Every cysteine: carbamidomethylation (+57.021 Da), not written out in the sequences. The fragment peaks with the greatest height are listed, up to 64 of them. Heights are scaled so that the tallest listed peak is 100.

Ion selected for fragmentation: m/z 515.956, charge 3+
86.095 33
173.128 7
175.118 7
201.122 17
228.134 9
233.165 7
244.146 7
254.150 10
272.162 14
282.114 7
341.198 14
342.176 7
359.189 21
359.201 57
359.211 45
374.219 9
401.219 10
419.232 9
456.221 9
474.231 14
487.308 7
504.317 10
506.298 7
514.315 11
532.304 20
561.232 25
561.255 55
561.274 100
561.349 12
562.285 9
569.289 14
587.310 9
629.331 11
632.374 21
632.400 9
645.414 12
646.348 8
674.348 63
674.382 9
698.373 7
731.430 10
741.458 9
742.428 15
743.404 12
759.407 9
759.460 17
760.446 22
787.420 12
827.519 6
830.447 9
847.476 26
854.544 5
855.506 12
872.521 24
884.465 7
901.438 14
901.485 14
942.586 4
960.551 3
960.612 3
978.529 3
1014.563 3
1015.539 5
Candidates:
* LSALFINLISDPSR [99%]
PTMs: none
Calculated monoisotopic mass: 1544.8562 Da
Explained intensity: 44%
Bonds covered: 10 of 13
Protein: Serine/threonine-protein phosphatase 4 regulatory subunit 1 (PPP4R1, Q8TF05)
Residues: 292-305
Species: Homo sapiens
Fragment assignments:
- 674.348: y6
- 359.201: y3
- 561.255: y5
- 86.095: imm L/I
- 872.521: b8
- 532.304: b5
- 201.122: b2
- 742.428: b7-17
- 474.231: y4
- 272.162: b3
- 341.198: y3-18
- 901.485: y8
- 855.506: b8-17
- 787.420: y7
- 254.150: b3-18
- 504.317: a5
- 228.134: internal-IN
- 456.221: y4-18
- 173.128: a2
- 175.118: y1
- 342.176: y3-17
- 1014.563: y9

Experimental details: Organism: Homo sapiens. Proteolytic enzyme: trypsin. Acquisition was done on TripleTOF 5600.